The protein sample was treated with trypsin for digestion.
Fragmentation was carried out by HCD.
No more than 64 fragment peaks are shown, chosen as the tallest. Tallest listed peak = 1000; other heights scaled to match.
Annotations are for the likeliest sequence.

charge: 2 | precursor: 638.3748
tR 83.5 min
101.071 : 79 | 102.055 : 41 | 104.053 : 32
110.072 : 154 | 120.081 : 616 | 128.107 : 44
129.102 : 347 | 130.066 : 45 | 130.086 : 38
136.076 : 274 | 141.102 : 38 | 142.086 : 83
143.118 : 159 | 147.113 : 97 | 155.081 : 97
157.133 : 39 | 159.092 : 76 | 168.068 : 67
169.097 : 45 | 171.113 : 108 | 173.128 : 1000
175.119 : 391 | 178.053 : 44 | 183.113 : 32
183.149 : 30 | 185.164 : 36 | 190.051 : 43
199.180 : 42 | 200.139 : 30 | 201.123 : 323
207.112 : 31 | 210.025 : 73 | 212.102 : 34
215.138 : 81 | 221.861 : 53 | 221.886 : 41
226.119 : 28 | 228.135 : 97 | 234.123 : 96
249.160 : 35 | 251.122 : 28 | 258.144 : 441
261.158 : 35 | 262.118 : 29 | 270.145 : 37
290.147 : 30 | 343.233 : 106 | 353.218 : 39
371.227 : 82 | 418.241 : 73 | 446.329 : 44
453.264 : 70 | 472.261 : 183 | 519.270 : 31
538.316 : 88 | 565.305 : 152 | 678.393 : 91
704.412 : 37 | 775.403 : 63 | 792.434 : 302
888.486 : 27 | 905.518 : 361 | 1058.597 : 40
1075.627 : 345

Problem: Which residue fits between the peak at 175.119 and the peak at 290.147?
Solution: A gap of 115.028 fits aspartate (D), residue mass 115.027.

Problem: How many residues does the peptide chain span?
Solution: 11 residues in total.

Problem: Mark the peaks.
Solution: 175.12 (y1 +R); 290.15 (y2 +D); 418.24 (y3 +K); 565.31 (y4 +F); 678.39 (y5 +I); 792.43 (y6 +N); 905.52 (y7 +L); 453.26 (y7²⁺); 1075.63 (y9 +GI); 538.32 (y9²⁺); 201.12 (b2 +SI); 258.14 (b3 +G); 371.23 (b4 +I); 775.40 (y6-NH3); 888.49 (y7-NH3); 1058.60 (y9-NH3); 183.11 (b2-H2O); 353.22 (b4-H2O); 173.13 (a2); 343.23 (a4); 143.12 (internal IG-CO); 171.11 (internal IG); 200.14 (internal LN-CO); 228.14 (internal LN); 261.16 (internal IF); 120.08 (Imm-F)

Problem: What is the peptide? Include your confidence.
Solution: SIGILNIFKDR, 99%

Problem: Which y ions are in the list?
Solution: y1, y2, y3, y4, y5, y6, y7 and y9.